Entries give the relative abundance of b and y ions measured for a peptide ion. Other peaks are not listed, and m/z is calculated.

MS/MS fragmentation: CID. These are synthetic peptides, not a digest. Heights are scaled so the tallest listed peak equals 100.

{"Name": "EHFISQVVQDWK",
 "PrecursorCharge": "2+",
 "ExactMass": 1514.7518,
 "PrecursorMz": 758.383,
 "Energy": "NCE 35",
 "Mz": [267.109, 333.192, 414.177, 448.219, 527.261, 551.798, 576.278, 614.293, 625.332, 675.346, 685.330, 693.862, 742.352, 774.414, 841.420, 902.473, 940.489, 989.505, 1068.547, 1102.589, 1183.574, 1249.658, 1369.654],
 "intensity": [16, 36, 32, 16, 14, 4, 29, 11, 2, 29, 7, 20, 9, 18, 16, 18, 21, 100, 11, 45, 32, 62, 18],
 "ion": ["b2", "y2", "b3", "y3", "b4", "y9²⁺", "y4", "b5", "y10²⁺", "y5", "b11²⁺", "y11²⁺", "b6", "y6", "b7", "y7", "b8", "y8", "b9", "y9", "b10", "y10", "b11"]}

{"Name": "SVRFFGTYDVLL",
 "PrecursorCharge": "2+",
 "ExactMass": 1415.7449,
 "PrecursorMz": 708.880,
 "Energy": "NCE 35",
 "Mz": [245.186, 343.209, 490.277, 537.256, 586.790, 615.830, 622.345, 637.346, 643.332, 665.364, 694.367, 780.414, 795.415, 927.482, 958.478, 1073.505, 1074.551, 1172.573, 1285.658],
 "intensity": [9, 5, 4, 9, 53, 2, 5, 11, 100, 4, 4, 4, 5, 4, 7, 9, 9, 44, 2],
 "ion": ["y2", "b3", "b4", "b9²⁺", "b10²⁺", "y10²⁺", "y5", "b5", "b11²⁺", "y11²⁺", "b6", "y7", "b7", "y8", "b8", "b9", "y9", "b10", "b11"]}

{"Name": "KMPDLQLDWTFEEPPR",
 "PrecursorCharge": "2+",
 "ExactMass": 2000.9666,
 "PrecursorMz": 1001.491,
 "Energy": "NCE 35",
 "Mz": [369.224, 472.222, 498.267, 585.307, 627.310, 713.365, 774.378, 826.449, 865.908, 871.923, 875.426, 937.443, 941.476, 1061.505, 1127.555, 1176.532, 1228.603, 1289.616, 1375.672, 1417.675, 1504.714, 1530.759, 1633.757, 1645.786, 1742.838, 1873.879],
 "intensity": [23, 4, 8, 3, 5, 2, 12, 5, 100, 49, 16, 22, 22, 45, 4, 33, 4, 27, 3, 14, 7, 18, 20, 2, 17, 1],
 "ion": ["y3", "b4", "y4", "b5", "y5", "b6", "y6", "b7", "b14²⁺", "y14²⁺", "y7", "y15²⁺", "b8", "y8", "b9", "y9", "b10", "y10", "b11", "y11", "b12", "y12", "b13", "y13", "y14", "y15"]}

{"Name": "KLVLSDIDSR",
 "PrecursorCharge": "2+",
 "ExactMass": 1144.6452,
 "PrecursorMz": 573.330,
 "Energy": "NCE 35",
 "Mz": [175.119, 242.186, 262.151, 341.255, 377.178, 454.339, 486.274, 490.262, 509.282, 541.371, 605.289, 656.398, 692.321, 769.482, 805.405, 884.509, 904.473, 971.541, 1017.557],
 "intensity": [1, 4, 74, 5, 2, 11, 2, 14, 3, 10, 8, 11, 31, 2, 36, 100, 47, 2, 32],
 "ion": ["y1", "b2", "y2", "b3", "y3", "b4", "b9²⁺", "y4", "y9²⁺", "b5", "y5", "b6", "y6", "b7", "y7", "b8", "y8", "b9", "y9"]}